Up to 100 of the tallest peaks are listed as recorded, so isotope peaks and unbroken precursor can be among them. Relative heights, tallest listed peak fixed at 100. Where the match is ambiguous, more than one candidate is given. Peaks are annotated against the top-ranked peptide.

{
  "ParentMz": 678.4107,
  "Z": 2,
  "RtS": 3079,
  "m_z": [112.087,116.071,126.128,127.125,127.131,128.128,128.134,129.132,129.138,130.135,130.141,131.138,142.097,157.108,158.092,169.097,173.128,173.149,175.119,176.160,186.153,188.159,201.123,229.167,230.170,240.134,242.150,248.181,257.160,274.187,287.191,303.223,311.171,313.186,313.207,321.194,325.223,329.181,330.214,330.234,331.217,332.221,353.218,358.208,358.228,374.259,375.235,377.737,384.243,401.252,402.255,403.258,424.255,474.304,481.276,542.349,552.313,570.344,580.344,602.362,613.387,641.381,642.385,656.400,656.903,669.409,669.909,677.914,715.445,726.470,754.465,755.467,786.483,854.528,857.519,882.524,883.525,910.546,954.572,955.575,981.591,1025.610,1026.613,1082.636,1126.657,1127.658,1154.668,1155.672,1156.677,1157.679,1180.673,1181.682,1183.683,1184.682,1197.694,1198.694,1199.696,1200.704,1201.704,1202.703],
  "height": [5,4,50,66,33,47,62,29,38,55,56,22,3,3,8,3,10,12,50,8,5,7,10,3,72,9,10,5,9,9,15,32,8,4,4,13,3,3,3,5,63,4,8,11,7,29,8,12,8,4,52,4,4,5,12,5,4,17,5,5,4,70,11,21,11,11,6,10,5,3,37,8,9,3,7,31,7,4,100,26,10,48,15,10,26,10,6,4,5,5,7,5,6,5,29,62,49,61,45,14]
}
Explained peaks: 112.087 (immonium R-NH3), 126.128 (reporter ion), 127.125 (reporter ion), 127.131 (reporter ion), 128.128 (reporter ion), 128.134 (reporter ion), 129.132 (reporter ion), 129.138 (reporter ion), 130.135 (reporter ion), 130.141 (reporter ion), 131.138 (reporter ion), 157.108 (y1-H2O), 158.092 (y1-NH3), 169.097 (internal AP), 173.128 (internal VT-CO), 175.119 (y1), 201.123 (internal VT), 230.170 (intact tag), 240.134 (internal APA), 242.150 (internal LQ), 257.160 (y2-NH3), 274.187 (y2), 303.223 (a1), 311.171 (internal APAA), 313.186 (internal ALQ), 329.181 (internal QVT), 331.217 (b1), 332.221 (b1 iso1), 353.218 (internal PAAL), 358.208 (y3-NH3), 358.228 (y6++), 374.259 (a2), 375.235 (y3), 384.243 (b2-H2O), 402.255 (b2), 403.258 (b2 iso1), 474.304 (y4), 481.276 (internal PAALQ), 542.349 (a4), 570.344 (b4), 580.344 (internal PAALQV), 602.362 (y5), 613.387 (a5), 641.381 (b5), 642.385 (b5 iso1), 669.409 (p-H2O++), 669.909 (p-H2O++ iso1), 715.445 (y6), 726.470 (a6), 754.465 (b6), 755.467 (b6 iso1), 786.483 (y7), 854.528 (a7), 857.519 (y8), 882.524 (b7), 883.525 (b7 iso1), 954.572 (y9), 955.575 (y9 iso1), 981.591 (b8), 1025.610 (y10), 1026.613 (y10 iso1), 1082.636 (b9)
Best hit: (tmt)-TAPAALQVTVR (prob. 99%)
PTMs: a TMT 6/10/11-plex tag on the N-terminus
Theoretical neutral mass: 1354.8135 Da
Protein's organism: Equus caballus
Observed mass: 1354.807 Da
Residues the ladder does not order: none

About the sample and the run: Organism of origin: Equus caballus. Sample details: strain: Warmblood; material: gluteus medius muscle; mixed groups: myofibrillar myopathy and control horses in one TMT10 set; extract: RIPA buffer protein extract, tryptic peptides. Proteolytic enzyme: trypsin. The instrument used was Q Exactive HF.